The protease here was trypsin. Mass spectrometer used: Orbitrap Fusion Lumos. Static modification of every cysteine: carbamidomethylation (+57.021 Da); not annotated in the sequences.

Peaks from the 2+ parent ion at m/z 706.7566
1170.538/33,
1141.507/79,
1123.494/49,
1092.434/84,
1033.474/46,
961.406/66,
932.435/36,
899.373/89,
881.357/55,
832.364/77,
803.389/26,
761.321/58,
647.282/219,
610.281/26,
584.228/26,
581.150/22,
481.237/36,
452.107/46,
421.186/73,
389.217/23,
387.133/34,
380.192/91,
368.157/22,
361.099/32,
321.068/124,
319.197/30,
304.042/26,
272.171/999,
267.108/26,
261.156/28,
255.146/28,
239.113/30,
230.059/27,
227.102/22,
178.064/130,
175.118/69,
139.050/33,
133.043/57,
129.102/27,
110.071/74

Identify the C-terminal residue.
K = lysine.

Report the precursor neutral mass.
First m/z − 1.00728, then × 2: 1411.499 Da.

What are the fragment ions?
261.156 [y2+] | 421.186 [y3+] | 647.282 [y5+] | 761.321 [y6+] | 832.364 [y7+] | 961.406 [y8+] | 1092.434 [y9+] | 321.068 [b2+] | 452.107 [b3+] | 581.150 [b4+] | 129.102 [y1-H2O+] | 133.043 [a1+] | 387.133 [int. PEC]

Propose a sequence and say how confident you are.
CCMEANPECNK
Certainty: high
Likely also present: IEHTETDTVDPR, 2+, precursor 706.84. Ions: 175.118 [y1+] | 272.171 [y2+] | 380.192 [b3+] | 481.237 [b4+] | 610.281 [b5+] | 803.389 [y7+] | 932.435 [y8+] | 1033.474 [y9+] | 1170.538 [y10+]